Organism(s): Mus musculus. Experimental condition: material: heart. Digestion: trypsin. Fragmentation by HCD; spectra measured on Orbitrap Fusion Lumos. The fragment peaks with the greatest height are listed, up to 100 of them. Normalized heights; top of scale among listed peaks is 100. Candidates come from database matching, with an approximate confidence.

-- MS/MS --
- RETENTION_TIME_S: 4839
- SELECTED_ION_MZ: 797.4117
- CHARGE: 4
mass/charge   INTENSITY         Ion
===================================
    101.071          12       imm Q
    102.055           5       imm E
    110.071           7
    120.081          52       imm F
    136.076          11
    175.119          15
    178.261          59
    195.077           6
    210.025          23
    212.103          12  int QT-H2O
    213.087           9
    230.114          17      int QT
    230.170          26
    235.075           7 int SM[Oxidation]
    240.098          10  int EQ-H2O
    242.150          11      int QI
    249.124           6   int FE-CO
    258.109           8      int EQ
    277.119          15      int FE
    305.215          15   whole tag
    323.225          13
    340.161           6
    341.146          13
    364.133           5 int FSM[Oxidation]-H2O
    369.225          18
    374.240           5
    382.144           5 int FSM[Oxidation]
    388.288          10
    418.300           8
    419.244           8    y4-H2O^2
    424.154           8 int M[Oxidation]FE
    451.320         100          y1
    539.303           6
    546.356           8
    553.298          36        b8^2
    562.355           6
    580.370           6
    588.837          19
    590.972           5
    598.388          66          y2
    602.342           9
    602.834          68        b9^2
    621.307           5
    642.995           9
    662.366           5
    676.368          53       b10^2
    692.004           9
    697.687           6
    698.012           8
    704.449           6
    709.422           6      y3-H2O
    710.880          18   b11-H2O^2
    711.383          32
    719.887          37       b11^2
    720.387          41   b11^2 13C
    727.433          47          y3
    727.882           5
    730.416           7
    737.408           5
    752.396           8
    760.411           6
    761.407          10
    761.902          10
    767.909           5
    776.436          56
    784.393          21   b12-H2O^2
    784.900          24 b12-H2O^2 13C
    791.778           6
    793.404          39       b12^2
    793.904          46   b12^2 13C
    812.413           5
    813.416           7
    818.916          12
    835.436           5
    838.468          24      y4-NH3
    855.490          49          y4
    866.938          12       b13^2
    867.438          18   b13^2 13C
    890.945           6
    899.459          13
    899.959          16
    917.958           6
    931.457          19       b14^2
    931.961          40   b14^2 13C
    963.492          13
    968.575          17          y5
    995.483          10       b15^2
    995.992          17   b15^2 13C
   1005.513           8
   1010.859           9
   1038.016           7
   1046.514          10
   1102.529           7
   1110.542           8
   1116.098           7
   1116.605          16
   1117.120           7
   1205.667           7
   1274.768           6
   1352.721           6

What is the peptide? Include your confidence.
[TMTpro]-RIEGGSSNVFSM[Oxidation]FEQTQIQEFK[TMTpro]
Match confidence: 90%
Close rivals: none found

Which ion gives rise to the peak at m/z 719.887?
At m/z 719.887 the ion is b11^2, which denotes the first 11 residues (RIEGGSSNVFS), charge 2+.

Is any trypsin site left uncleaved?
missed=1; after R1.

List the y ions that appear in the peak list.
y1, y2, y3, y4 and y5.